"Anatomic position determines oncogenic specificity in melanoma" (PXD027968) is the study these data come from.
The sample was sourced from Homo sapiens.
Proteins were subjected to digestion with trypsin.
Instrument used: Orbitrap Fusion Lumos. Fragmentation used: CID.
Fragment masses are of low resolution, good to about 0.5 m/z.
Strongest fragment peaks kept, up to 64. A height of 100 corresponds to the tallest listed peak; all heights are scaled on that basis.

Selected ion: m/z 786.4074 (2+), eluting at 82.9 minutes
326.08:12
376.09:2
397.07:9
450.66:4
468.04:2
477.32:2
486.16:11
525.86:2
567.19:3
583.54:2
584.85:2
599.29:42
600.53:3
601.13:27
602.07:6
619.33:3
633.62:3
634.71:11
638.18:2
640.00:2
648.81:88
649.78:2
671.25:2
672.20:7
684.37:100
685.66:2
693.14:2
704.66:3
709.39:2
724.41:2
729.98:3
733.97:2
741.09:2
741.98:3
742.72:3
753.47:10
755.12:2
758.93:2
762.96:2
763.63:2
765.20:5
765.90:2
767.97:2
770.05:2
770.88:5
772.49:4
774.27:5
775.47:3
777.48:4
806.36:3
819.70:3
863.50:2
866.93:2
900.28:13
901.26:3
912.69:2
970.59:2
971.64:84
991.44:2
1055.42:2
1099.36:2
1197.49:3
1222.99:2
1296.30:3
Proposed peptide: (tmt)-THVADFAPEVAW
Estimated probability: 0.99
Modified residues: a TMT 6/10/11-plex tag on the N-terminus | Calculated mass: 1570.7983 Da | Precursor mass error: +1.2 ppm | Intensity explained: 73% | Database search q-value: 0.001 | Protein match: Bifunctional glutamate/proline--tRNA ligase (EPRS1, P07814) | Position in protein: 1092-1103 | Protein's organism: Homo sapiens
Assignments:
b(2)	468.04
y(4)-H2O or b(7)^2	486.16
b(3)	567.19
b(9)^2	599.29
y(5)	601.13
y(5) iso1	602.07
b(10)^2	648.81
y(6)	672.20
b(11)^2	684.37
b(5)	753.47
precursor-H2O^2	777.48
b(6)	900.28
b(6) iso1	901.26
b(7)	971.64
b(9)	1197.49